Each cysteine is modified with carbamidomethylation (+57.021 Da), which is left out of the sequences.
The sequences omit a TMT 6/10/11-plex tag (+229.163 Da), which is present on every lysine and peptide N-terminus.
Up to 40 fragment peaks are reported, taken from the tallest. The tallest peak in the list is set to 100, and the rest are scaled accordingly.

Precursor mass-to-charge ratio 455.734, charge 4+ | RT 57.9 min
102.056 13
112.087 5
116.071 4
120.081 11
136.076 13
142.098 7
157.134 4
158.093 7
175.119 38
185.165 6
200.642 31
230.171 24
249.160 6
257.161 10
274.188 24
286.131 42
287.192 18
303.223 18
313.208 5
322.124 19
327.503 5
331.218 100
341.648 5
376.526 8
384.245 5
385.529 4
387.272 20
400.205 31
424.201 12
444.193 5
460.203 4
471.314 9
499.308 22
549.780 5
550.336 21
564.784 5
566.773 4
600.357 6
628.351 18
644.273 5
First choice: TPAEALASFDYIVR and a calcium ion in place of two protons (+37.947 Da), position not fixed by the fragments
Reliability: fairly confident
Source protein: Prostaglandin E synthase 2 (Ptges2, Q8BWM0); Residues: 252-265; Precursor neutral mass: 1818.907 Da
Peaks accounted for: y1 = 175.12; y2 = 274.19; y3 = 387.27; y4 = 550.34; b1 = 331.22; b3 = 499.31; b4 = 628.35; y1-NH3 = 158.09; y2-NH3 = 257.16; y7-H2O++ = 460.20; a1 = 303.22; a3 = 471.31; a4 = 600.36; E immonium = 102.06; R-NH3 immonium = 112.09; F immonium = 120.08; Y immonium = 136.08; cleaved tag = 230.17

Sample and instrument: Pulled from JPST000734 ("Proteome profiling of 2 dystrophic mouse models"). The sample was obtained from Mus musculus. The sample: strain: C57BL/6 background; material: tibialis anterior muscle; health: mixed: healthy and Duchenne muscular dystrophy models; multiplexed genotypes: wild type, mdx, mdx52 (3 mice each); fraction: IEF fraction 36. The peptides result from digestion with trypsin. The instrument was Q Exactive, and the fragmentation method was HCD.